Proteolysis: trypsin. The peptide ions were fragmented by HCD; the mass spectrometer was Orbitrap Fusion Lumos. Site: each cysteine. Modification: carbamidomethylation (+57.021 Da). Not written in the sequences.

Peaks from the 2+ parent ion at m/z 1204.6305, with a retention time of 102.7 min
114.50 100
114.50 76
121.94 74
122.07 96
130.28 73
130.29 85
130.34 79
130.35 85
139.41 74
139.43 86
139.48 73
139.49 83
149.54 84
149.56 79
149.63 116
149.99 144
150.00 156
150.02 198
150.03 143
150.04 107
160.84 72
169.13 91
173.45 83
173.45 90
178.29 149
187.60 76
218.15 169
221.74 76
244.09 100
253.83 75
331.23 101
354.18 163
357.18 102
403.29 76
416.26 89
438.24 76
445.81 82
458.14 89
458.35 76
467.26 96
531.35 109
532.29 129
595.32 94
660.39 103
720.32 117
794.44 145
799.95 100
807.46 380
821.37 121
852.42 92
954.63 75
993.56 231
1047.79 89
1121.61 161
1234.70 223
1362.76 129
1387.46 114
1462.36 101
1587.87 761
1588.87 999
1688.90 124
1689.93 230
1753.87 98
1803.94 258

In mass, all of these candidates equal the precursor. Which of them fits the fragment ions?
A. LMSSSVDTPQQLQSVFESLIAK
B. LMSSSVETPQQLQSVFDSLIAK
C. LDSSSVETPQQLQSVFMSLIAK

Pick A, LMSSSVDTPQQLQSVFESLIAK. The b and y ion matches total 15 for A, 4 for B and 3 for C.

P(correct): 90%
Annotated peaks: 1588.87 y14 M+1, 1587.87 y14, 807.46 y7, 1803.94 y16, 993.56 y9, 1234.70 y11, 218.15 y2, 354.18 internal PQQ, 1121.61 y10, 794.44 y14++, 1362.76 y12, 1688.90 y15, 821.37 b8, 720.32 b7, 531.35 y5, 660.39 y6, 331.23 y3, 467.26 internal PQQL, 595.32 internal PQQLQ